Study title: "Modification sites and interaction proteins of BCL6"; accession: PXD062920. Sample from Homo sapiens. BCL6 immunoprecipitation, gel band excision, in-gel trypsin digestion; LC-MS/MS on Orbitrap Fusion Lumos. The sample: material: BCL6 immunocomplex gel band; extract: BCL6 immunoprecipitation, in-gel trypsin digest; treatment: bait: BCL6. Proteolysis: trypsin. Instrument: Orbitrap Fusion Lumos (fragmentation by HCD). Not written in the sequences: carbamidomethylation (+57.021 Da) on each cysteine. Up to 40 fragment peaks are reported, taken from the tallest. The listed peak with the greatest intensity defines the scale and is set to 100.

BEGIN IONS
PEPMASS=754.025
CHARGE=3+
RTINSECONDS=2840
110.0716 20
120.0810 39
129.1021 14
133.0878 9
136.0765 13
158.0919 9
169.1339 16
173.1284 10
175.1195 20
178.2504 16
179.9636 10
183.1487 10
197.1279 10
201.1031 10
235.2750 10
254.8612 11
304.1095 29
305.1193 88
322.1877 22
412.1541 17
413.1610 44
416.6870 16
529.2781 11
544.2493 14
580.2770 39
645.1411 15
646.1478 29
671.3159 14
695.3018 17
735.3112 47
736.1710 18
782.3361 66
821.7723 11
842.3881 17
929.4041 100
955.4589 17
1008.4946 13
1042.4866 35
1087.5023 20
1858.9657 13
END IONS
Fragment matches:
175.12 → y1
322.19 → y2
580.28 → y4
695.30 → y5
782.34 → y6
929.40 → y7
1042.49 → y8
735.31 → b6
416.69 → b7²⁺
158.09 → y1-NH3
671.32 → b6-CH4SO
1087.50 → b10-H2O
544.25 → b10-H2O²⁺
169.13 → int(PV-CO)
197.13 → int(PV)
110.07 → Imm-H
120.08 → Imm-F
136.08 → Imm-Y
Rank 1: SM(+15.99)YSHLPVSSLLFSDEEFR
Certainty: probable
Not ruled out: SMYSH(+15.99)LPVSSLLFSDEEFR [outside chance]
Modifications: oxidation on M2 | Elemental formula: C101H150N24O33S | Calculated mass: 2259.0518 Da | Cleavages seen: 9 of 18 | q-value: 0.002 | From protein: B-cell lymphoma 6 protein (BCL6, P41182) | Residues: 196-214 | Specificity: one end was not made by the enzyme